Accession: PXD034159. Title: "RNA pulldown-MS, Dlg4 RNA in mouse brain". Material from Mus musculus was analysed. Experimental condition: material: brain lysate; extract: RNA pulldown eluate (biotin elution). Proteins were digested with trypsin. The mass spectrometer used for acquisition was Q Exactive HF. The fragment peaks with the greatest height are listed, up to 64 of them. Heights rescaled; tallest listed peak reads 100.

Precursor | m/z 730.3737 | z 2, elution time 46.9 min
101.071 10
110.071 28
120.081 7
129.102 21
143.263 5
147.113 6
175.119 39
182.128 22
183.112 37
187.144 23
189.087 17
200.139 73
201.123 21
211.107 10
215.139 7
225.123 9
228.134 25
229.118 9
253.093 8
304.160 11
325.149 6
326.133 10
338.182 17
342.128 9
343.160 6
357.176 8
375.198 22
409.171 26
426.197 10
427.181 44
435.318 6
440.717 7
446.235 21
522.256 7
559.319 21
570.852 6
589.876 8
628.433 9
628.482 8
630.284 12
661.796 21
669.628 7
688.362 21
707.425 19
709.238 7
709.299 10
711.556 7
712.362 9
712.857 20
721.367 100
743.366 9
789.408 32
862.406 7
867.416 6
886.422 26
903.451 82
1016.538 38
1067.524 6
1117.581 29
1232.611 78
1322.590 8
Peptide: QVDTLNTELAAER
Estimated confidence: 0.99
PTMs: none
Elemental formula: C60H102N18O24
Monoisotopic mass: 1458.7314 Da
Matched intensity: 62%
Bonds covered: 11 of 12
Protein match: Myosin-10 (Myh10, Q61879)
Location: 1765-1777
Species: Mus musculus
Precursor neutral mass: 1458.733 Da
Specificity: one end was not made by the enzyme
Labelled peaks:
mz,ion
721.367,p-H2O(2+)
903.451,y8
1232.611,y11
200.139,a2
427.181,b4-NH3
175.119,y1
1016.538,y9
789.408,y7
1117.581,y10
886.422,y8-NH3
228.134,b2
187.144,int(TL-CO)
375.198,y3
559.319,y5
688.362,y6
446.235,y4
304.160,y2
211.107,b2-NH3
426.197,b4-H2O
326.133,b3-NH3
101.071,a1
215.139,int(TL)
325.149,b3-H2O
343.160,b3